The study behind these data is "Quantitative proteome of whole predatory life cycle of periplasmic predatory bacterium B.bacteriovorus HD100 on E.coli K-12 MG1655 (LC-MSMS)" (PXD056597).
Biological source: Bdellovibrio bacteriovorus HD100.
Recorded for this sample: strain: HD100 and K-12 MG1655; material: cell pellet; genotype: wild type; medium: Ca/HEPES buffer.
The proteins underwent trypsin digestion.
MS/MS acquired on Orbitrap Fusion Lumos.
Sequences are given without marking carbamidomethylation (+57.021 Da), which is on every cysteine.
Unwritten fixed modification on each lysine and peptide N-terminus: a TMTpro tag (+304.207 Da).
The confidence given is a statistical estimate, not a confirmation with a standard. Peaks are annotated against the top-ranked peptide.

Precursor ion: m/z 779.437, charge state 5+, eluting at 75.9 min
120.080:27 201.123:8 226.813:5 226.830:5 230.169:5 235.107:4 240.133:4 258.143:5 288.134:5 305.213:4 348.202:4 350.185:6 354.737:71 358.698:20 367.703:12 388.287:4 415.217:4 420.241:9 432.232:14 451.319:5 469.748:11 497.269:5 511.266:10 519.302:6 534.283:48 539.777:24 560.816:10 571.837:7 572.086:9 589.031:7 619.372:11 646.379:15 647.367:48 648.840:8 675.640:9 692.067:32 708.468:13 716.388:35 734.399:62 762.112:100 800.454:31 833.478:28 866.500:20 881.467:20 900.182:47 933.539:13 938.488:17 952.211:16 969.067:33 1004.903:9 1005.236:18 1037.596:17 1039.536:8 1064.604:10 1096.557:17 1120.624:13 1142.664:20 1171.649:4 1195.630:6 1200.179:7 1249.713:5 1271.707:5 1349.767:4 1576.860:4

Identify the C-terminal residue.
That is lysine (K).

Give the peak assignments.
120.080  Imm-F
201.123  IS internal
235.107  SF internal
240.133  TGV-H2O internal
258.143  TGV internal
305.213  whole tag
348.202  PLH internal
354.737  y3 2+
415.217  TVVD internal
420.241  b1
451.319  y1
534.283  b2
560.816  y7 2+
589.031  y10 3+
619.372  a3
646.379  y12 3+
647.367  b3
692.067  y13 3+
708.468  y3
716.388  b4-H2O
734.399  b4
762.112  y15 3+
800.454  y16 3+
833.478  y17 3+
866.500  y18 3+
881.467  b5
900.182  y19 3+
938.488  b6
952.211  y21 3+
969.067  y12 2+
1004.903  y23 3+
1005.236  y23 3+ isotope
1037.596  y13 2+
1039.536  b7
1096.557  b8
1120.624  y7
1142.664  y15 2+
1195.630  b9
1200.179  y16 2+
1249.713  y17 2+
1349.767  y19 2+

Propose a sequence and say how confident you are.
DNISFGTGVTVVDPLHGDIVKPAEDTRK (confidence 0.99)